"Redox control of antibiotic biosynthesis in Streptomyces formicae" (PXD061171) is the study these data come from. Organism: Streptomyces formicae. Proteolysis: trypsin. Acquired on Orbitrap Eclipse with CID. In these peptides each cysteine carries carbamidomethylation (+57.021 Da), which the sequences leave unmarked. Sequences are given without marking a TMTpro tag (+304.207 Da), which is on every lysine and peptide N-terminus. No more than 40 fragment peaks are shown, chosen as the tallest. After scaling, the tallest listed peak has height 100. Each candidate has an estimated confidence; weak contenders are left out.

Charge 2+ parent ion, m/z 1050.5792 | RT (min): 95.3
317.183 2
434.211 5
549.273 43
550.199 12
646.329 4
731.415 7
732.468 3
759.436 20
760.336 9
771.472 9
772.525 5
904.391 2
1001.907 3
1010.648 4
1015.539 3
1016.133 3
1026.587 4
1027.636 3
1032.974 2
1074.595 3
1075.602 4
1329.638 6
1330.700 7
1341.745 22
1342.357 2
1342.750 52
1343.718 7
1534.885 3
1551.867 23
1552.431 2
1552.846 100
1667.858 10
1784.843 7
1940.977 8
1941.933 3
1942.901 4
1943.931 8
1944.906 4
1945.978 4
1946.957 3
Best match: EDPIPGITSDLIIDAAR - 90%
Modified residues: only the fixed ones | Chemical formula: C86[13C]7H155N21[15N]2O31 | Calculated monoisotopic mass: 2099.1435 Da | Backbone bonds with an ion: 6 of 16 | Source protein: UDP-N-acetylmuramate--L-alanine ligase (murC, A0A291QID5) | Location: 398-414 | Order not fixed by the main ion series: E1-D2, P5-I7, T8-D10, L11-D14, A15-R17
Assignments: 317.183 = y3 | 549.273 = b2 | 646.329 = b3 | 731.415 = a4 | 759.436 = b4 | 771.472 = y7 | 1026.587 = b7 | 1074.595 = y10 | 1329.638 = b10 | 1341.745 = y13 | 1534.885 = y15-NH3 | 1551.867 = y15